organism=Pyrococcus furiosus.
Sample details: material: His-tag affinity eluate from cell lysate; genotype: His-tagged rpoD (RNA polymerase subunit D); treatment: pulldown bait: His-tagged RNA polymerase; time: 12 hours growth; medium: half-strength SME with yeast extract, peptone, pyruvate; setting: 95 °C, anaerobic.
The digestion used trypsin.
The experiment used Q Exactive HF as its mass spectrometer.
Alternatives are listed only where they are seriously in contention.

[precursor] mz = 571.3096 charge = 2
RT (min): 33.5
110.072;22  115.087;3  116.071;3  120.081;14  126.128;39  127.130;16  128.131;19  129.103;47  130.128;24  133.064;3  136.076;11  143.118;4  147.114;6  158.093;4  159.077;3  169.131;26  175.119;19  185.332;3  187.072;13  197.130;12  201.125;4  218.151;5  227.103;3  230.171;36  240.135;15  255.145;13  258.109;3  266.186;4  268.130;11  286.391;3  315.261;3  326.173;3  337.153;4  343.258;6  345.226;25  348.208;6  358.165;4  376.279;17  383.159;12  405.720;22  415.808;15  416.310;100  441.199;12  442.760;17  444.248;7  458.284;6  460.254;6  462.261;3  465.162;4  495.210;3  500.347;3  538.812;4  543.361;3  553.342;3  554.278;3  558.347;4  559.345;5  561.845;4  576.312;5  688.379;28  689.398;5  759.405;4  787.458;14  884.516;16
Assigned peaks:
m/z 147.114: y1 +K
m/z 218.151: y2 +A
m/z 559.345: y5 +DLL
m/z 688.379: y6 +E
m/z 787.458: y7 +V
m/z 884.516: y8 +P
m/z 442.760: y8++
m/z 258.109: b3 +AGE
m/z 129.103: y1-H2O
m/z 201.125: y2-NH3
m/z 337.153: b4-H2O
Peptide candidates:
#1 AGEPVEDLLAK | probable
Formula: C50H84N12O18
Calculated mass: 1140.6027 Da
Precursor error: +1.7 ppm
Bonds covered: 6 of 10
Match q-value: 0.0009
Source protein: Serine--tRNA ligase (serS, Q8U1K2)
Protein positions: 67-77
Protein's organism: Pyrococcus furiosus
Stretches of unproven order: A1-E3, D7-L9